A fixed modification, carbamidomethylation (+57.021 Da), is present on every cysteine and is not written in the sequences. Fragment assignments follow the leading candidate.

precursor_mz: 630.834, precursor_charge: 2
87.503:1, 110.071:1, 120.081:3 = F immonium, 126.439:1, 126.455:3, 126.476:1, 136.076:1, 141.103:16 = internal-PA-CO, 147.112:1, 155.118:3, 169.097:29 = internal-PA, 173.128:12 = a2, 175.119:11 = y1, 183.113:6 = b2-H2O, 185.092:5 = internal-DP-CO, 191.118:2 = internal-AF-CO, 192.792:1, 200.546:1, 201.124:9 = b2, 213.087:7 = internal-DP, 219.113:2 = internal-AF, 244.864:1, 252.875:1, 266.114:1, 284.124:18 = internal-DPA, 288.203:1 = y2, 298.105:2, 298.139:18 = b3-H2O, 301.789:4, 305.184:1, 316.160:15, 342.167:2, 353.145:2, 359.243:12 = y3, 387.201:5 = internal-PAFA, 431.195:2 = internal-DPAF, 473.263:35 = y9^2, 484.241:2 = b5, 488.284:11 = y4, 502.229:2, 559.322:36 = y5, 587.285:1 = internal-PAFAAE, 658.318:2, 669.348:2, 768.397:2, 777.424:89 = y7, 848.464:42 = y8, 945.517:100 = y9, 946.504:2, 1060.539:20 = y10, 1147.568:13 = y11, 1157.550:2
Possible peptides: {"LSDPAFAAEALR": "99%"}
Formula: C56H89N15O18
Calculated monoisotopic mass: 1259.6510 Da
Share of listed intensity explained: 90%
Bonds covered: 10 of 11
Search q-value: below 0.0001
Source protein: glucosamine-6-phosphate deaminase (SMACR_03835, A0A8S8ZHP8)
Residues: 407-418
Neutral mass: 1259.653 Da
Order not shown by the fragments: F6-A7

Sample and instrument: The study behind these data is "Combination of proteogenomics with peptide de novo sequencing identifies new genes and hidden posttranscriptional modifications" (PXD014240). Species: Sordaria macrospora. Conditions of this sample: strain: R19027 (wild type); genotype: wild type; genome: PRJNA391581; material: mycelium; time: 7 days; medium: BMM liquid medium; method: trypsin digestion, pH 8. enzyme=trypsin.